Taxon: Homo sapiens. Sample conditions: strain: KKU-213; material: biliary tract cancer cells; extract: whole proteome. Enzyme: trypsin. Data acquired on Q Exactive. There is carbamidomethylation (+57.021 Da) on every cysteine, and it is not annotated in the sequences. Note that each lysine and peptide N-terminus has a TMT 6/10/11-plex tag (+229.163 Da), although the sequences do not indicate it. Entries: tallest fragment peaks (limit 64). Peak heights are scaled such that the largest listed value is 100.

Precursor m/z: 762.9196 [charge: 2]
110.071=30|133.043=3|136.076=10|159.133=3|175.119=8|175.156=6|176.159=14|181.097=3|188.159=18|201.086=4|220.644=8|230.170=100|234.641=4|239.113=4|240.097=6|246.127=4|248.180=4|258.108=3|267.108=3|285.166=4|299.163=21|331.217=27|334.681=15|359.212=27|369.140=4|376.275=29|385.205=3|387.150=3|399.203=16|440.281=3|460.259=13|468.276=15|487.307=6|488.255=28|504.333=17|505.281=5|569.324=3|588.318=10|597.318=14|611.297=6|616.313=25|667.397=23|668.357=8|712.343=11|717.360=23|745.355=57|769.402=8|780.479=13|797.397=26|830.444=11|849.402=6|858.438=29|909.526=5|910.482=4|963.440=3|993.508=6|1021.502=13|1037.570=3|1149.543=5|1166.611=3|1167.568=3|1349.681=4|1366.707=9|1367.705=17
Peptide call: EEQELYQK (0.99)
Modifications: only the fixed ones | Chemical formula: C62[13C]8H111N13[15N]2O22 | Theoretical neutral mass: 1523.8237 Da | Precursor error: +0.6 ppm | Backbone bonds with an ion: 7 of 7 | Protein match: Unconventional myosin-VI (MYO6, Q9UM54) | Position in protein: 491-498 | Precursor neutral mass: 1523.825 Da
Assigned peaks:
y1: 376.275
y2: 504.333
y3: 667.397
y4: 780.479
y5: 909.526
b1: 359.212
b2: 488.255
b3: 616.313
b4: 745.355
b5: 858.438
b6: 1021.502
y2-NH3: 487.307
a1: 331.217
a2: 460.259
a3: 588.318
a4: 717.360
a5: 830.444
a6: 993.508
internal EQ-H2O: 240.097
internal EQ: 258.108
internal EQE-H2O: 369.140
internal EQE: 387.150
immonium Y: 136.076
whole tag: 230.170
Further peaks fit a co-eluting peptide: THEAEIVEGENHTYCIR/3 at m/z 763.04, with y1 175.119, b2 468.276, b3 597.318, y4 611.297, b4 668.357, y5 712.343, b5 797.397, y6 849.402, b6 910.482, y7 963.440